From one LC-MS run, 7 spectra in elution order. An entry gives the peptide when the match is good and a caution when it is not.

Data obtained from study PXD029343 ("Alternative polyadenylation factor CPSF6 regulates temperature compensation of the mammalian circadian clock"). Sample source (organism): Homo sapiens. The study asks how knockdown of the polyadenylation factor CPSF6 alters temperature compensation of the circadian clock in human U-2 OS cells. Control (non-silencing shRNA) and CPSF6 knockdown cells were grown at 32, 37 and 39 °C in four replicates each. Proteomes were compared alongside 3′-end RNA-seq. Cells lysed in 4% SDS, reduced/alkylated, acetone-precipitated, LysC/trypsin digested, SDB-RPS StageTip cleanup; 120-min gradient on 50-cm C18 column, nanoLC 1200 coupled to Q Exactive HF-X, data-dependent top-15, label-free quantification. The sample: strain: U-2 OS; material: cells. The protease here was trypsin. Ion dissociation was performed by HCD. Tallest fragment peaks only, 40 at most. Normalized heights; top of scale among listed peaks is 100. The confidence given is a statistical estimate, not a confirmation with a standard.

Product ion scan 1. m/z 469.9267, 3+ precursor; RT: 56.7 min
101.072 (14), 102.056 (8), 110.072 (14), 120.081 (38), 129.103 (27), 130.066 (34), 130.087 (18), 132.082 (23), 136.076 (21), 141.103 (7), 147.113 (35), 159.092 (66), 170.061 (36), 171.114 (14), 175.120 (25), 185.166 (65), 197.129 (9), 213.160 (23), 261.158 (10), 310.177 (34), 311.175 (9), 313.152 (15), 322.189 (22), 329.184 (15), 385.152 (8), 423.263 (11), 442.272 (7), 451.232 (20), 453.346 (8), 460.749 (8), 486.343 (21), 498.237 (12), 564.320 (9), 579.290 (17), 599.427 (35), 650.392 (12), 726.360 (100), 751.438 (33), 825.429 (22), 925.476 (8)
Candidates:
* LGAQLADLHLDNK: fairly high
Elemental formula: C61H102N18O20
Matched intensity: 15%
Bonds covered: 4 of 12
Matched peaks: 101.07 Q immonium, 110.07 H immonium, 129.10 y(1)-H2O, 130.09 y(1)-NH3, 147.11 y(1), 171.11 b(2), 261.16 y(2), 925.48 y(8)
Likely interfering peptide: IVFQEFR/2 at m/z 469.76, with 175.12 y(1), 213.16 b(2), 322.19 y(2), 451.23 y(3), 579.29 y(4), 726.36 y(5), 825.43 y(6)

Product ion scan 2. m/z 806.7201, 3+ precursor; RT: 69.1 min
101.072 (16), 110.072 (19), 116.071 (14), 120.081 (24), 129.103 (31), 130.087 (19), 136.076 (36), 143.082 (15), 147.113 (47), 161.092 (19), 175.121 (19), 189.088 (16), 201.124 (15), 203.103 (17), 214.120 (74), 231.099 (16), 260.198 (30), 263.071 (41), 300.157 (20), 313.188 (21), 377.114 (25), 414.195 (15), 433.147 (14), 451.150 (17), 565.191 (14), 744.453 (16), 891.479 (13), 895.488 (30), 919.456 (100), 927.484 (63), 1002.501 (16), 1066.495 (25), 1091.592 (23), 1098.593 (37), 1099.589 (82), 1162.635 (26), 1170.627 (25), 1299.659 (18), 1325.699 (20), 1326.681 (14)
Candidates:
* STM(ox)DNPTTTQYASLM(ox)HSFILK: high
Elemental formula: C104H164N26O36S2
Matched intensity: 46%
Bonds covered: 9 of 20
Matched peaks: 101.07 Q immonium, 110.07 H immonium, 120.08 F immonium, 129.10 y(1)-H2O, 130.09 y(1)-NH3, 136.08 Y immonium, 147.11 y(1), 161.09 a(2), 189.09 b(2), 260.20 y(2), 300.16 internal-PTT, 377.11 internal-M(ox)DN, 451.15 b(4), 565.19 b(5), 891.48 y(7), 895.49 y(16)-CH4SO^2+, 927.48 y(16)^2+, 1091.59 y(9), 1162.64 y(10), 1325.70 y(11)

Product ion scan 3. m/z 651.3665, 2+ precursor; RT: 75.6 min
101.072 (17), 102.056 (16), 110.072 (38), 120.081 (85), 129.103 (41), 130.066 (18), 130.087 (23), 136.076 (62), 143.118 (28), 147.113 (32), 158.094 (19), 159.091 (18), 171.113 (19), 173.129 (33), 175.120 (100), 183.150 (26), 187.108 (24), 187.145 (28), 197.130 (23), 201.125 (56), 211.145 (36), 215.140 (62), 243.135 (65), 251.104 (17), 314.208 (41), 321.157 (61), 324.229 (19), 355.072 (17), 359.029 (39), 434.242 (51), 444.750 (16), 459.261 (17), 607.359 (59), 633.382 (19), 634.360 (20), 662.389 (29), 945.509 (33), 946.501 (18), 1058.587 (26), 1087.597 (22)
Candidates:
* LTEDDLILLEK: low
* IEIGPEPTLFGK at M+1: very low
Matched peaks for the leading candidate: 102.06 E immonium, 129.10 y(1)-H2O, 130.09 y(1)-NH3, 147.11 y(1), 187.15 a(2), 197.13 b(2)-H2O, 215.14 b(2), 1087.60 y(9)

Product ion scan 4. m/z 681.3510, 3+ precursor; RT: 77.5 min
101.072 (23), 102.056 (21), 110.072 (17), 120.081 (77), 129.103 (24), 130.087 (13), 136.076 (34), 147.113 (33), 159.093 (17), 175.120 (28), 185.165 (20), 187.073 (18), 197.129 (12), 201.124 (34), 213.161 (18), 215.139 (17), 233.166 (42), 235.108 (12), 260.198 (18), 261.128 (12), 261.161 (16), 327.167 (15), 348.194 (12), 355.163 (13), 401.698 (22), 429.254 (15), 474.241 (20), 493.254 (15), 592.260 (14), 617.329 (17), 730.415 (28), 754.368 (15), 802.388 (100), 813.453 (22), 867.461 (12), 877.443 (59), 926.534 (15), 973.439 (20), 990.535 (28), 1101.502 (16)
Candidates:
* ENNIM(ox)ITLETNIEHNLK: low
Matched peaks: 102.06 a(1), 110.07 H immonium, 129.10 y(1)-H2O, 130.09 y(1)-NH3, 147.11 y(1), 260.20 y(2), 867.46 y(7)

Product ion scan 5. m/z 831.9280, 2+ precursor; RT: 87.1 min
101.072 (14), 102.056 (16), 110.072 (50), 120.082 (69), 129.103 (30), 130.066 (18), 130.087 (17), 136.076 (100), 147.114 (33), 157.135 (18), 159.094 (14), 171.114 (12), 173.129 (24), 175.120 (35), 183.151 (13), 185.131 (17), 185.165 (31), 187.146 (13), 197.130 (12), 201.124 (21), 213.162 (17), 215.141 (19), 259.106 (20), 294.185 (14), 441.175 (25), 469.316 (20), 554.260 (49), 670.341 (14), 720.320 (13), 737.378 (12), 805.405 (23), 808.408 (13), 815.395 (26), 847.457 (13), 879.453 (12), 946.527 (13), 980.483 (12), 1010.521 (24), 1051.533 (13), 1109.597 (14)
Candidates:
* (pyro)-QASGNIVYGVFM(ox)LHK: fairly high
Elemental formula: C76H115N19O21S
Matched intensity: 56%
Bonds covered: 5 of 14
Matched peaks: 101.07 Q immonium, 110.07 H immonium, 120.08 F immonium, 129.10 y(1)-H2O, 130.09 y(1)-NH3, 136.08 Y immonium, 147.11 y(1), 185.17 internal-IV-CO, 213.16 internal-IV, 259.11 internal-SGN, 441.18 b(5), 554.26 b(6), 847.46 y(7), 946.53 y(8)-CH4SO, 1010.52 y(8), 1109.60 y(9)

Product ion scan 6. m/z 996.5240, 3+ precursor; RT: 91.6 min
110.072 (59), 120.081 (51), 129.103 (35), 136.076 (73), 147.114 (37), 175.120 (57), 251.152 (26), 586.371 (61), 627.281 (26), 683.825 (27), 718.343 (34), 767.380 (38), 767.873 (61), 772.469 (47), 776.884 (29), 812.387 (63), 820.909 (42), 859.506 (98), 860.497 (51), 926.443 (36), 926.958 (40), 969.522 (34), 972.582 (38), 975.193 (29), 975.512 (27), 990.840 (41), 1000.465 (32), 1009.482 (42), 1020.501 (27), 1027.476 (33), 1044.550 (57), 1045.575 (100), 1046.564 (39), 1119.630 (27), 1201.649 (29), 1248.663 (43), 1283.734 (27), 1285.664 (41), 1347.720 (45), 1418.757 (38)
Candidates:
* QSPEHNLTHPELSVAVEM(ox)LSSVALINR: fairly high
Elemental formula: C128H211N37O43S
Matched intensity: 48%
Bonds covered: 9 of 26
Matched peaks: 110.07 H immonium, 175.12 y(1), 586.37 y(5), 627.28 b(11)-NH3^2+, 683.83 b(12)-NH3^2+, 772.47 y(7), 776.88 b(14)-NH3^2+, 812.39 b(15)-NH3^2+, 820.91 b(15)^2+, 859.51 y(8), 926.44 b(17)-NH3^2+, 972.58 y(9), 990.84 precursor-NH3^3+, 1027.48 b(9)-NH3, 1119.63 y(10), 1248.66 y(11), 1283.73 y(12)-CH4SO, 1347.72 y(12), 1418.76 y(13)

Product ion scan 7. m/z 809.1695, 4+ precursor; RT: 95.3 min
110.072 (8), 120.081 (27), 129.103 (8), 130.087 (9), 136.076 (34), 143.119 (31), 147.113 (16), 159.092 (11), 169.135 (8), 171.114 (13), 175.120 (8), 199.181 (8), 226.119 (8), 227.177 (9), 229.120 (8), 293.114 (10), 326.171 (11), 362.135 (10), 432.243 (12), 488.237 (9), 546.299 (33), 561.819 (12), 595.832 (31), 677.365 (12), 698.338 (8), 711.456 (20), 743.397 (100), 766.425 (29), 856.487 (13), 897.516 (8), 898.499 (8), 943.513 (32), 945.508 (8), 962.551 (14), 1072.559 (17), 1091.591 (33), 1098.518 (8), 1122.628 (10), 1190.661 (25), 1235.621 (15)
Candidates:
* KEEEAVLVGGEWSPSLDGLDPQADPQVLVR: low
Matched peaks: 159.09 W immonium, 175.12 y(1), 561.82 y(10)^2+, 711.46 y(6), 897.52 y(8), 898.50 b(8), 1122.63 y(10)